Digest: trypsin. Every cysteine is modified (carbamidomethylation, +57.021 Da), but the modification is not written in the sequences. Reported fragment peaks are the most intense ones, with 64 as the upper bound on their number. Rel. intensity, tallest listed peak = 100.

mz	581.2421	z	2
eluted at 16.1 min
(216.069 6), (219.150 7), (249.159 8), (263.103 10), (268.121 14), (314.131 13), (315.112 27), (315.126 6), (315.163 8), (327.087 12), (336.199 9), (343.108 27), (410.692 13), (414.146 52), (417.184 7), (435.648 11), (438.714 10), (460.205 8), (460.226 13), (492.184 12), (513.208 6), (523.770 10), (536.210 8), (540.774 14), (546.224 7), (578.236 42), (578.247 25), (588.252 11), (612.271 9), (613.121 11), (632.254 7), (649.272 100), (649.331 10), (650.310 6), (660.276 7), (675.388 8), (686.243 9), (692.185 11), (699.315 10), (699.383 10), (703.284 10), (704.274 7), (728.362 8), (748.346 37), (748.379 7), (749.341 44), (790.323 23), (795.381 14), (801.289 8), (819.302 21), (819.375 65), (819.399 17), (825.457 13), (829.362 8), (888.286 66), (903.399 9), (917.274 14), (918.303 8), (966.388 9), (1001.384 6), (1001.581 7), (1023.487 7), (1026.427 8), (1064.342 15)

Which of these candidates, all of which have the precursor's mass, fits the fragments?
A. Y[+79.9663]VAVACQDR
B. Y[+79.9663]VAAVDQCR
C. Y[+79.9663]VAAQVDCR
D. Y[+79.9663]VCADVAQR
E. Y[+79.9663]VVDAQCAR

A
For the b and y ions, the match counts are 7 for A, 5 for B, 4 for C, 2 for D and 2 for E.

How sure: 0.99
Fragment assignments: y5 649.272, y7 819.375, b3 414.146, y4 578.236, y6 748.346, a2 315.112, b2 343.108, y5-NH3 632.254, b4 513.208